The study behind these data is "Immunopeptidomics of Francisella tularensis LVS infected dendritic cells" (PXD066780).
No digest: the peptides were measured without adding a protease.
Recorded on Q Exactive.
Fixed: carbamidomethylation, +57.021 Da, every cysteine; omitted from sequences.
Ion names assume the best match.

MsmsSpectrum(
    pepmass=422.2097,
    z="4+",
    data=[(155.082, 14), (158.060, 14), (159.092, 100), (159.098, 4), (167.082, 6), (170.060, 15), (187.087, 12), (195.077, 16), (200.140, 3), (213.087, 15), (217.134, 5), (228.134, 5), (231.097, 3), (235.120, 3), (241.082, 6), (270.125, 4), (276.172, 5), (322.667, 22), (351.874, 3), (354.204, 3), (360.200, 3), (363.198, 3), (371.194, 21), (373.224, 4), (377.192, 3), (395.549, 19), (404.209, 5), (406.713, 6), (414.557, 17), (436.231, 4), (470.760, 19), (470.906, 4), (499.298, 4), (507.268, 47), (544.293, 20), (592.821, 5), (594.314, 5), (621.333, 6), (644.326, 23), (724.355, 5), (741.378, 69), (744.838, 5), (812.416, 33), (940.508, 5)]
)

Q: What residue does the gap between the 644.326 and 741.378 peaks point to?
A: gap=97.052; residue=proline (P); residue mass=97.053

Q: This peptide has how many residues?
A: 14 residues in total.

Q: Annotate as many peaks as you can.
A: 436.231 y3 +NRF; 507.268 y4 +A; 644.326 y5 +H; 322.667 y5 2+; 741.378 y6 +P; 371.194 y6 2+; 812.416 y7 +A; 406.713 y7 2+; 940.508 y8 +K; 470.760 y8 2+; 544.293 y9 2+ +F; 363.198 y9 3+; 592.821 y10 2+ +P; 395.549 y10 3+; 621.333 y11 2+ +G; 414.557 y11 3+; 724.355 y6-NH3; 241.082 b2-H2O; 231.097 a2; 155.082 internal-GP; 200.140 internal-KA; 235.120 internal-PH; 276.172 internal-FK; 373.224 internal-PFK; 377.192 internal-APHA; 159.092 immonium W

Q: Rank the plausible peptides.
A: EEWGPFKAPHANRF - confident

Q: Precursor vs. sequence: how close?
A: Against the calculated m/z of 422.2100, the error is -0.8 ppm.

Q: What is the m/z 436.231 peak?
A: The annotation at m/z 436.231 is y3, which stands for the last 3 residues (NRF), charge 1+.